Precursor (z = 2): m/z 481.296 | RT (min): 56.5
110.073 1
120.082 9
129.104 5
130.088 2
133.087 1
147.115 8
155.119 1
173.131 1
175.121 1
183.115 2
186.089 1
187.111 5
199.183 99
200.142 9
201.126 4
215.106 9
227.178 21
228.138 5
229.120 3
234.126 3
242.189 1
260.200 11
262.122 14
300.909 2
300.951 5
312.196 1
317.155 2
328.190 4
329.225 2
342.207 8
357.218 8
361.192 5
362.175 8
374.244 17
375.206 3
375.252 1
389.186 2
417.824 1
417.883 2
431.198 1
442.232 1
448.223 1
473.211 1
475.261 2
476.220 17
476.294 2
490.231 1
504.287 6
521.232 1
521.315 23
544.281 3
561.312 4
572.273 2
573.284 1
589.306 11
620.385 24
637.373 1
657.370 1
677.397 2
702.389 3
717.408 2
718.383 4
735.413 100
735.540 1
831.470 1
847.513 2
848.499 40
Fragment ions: 147.115 (y(1) +K); 260.200 (y(2) +L); 374.244 (y(3) +N); 521.315 (y(4) +F); 620.385 (y(5) +V); 735.413 (y(6) +D); 848.499 (y(7) +L); 227.178 (b(2) +IL); 342.207 (b(3) +D); 702.389 (b(6) +VFN); 129.104 (y(1)-H2O); 130.088 (y(1)-NH3); 242.189 (y(2)-H2O); 357.218 (y(3)-NH3); 504.287 (y(4)-NH3); 717.408 (y(6)-H2O); 718.383 (y(6)-NH3); 831.470 (y(7)-NH3); 199.183 (a(2)); 187.111 (DV-CO internal); 200.142 (NL-CO internal); 201.126 (LD-CO internal); 215.106 (DV internal); 228.138 (NL internal); 229.120 (LD internal); 234.126 (FN-CO internal); 262.122 (FN internal); 328.190 (LDV internal); 361.192 (VFN internal); 362.175 (DVF internal); 375.206 (FNL internal); 475.261 (LDVF internal); 476.220 (DVFN internal); 120.082 (imm(F))
Shortlist:
1. ILDVFNLK (99%)
Mods: none | Calculated mass: 960.5644 Da | Explained intensity: 88% | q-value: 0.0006 | Measured neutral mass: 960.577 Da

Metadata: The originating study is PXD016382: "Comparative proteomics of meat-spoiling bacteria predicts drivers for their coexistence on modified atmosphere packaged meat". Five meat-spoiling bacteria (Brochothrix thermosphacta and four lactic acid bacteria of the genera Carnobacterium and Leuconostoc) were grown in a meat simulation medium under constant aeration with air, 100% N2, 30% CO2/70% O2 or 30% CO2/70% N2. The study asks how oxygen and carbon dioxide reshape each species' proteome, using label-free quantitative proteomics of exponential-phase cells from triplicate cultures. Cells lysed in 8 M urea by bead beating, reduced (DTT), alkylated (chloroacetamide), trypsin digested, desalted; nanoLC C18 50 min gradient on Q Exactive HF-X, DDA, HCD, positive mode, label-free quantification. Sample conditions: material: bacterial cells; medium: meat simulation medium; time: exponential growth phase. The digesting enzyme was trypsin. The spectra come from Q Exactive HF-X, and fragmentation was by HCD.